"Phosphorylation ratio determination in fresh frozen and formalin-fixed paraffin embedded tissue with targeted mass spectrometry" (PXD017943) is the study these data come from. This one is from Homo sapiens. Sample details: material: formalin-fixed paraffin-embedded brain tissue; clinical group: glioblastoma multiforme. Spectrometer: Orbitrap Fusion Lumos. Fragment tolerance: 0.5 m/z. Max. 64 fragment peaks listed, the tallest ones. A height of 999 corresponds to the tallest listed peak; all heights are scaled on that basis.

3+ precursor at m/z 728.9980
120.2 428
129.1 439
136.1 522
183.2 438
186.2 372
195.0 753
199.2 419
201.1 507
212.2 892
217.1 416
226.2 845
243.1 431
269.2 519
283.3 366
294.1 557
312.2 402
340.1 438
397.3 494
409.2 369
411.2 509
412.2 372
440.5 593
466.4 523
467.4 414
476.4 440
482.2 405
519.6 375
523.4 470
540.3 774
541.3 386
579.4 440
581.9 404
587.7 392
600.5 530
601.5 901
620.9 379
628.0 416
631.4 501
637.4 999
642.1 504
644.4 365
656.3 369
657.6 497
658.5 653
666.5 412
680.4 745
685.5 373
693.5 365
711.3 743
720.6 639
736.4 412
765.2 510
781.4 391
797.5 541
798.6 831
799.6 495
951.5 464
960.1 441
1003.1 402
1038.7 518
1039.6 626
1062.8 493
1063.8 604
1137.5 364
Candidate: QNLLAPQNAVSS(+79.97)EETNDFK
Probability correct: 40%
Alternative assignments: QNLLAPQNAVSSEET(+79.97)NDFK, probability 30%; QNLLAPQNAVS(+79.97)SEETNDFK, probability 15%; NQLLAPQNAVSS(+79.97)EETNDFK, probability 10%
Precursor neutral mass: 2183.972 Da
Labelled peaks, assuming the first: F immonium (120.2); y(1)-H2O (129.1); b(2) (243.1); y(2) (294.1); y(3) (409.2); b(5) (540.3); b(6) (637.4); b(14)^2 (781.4)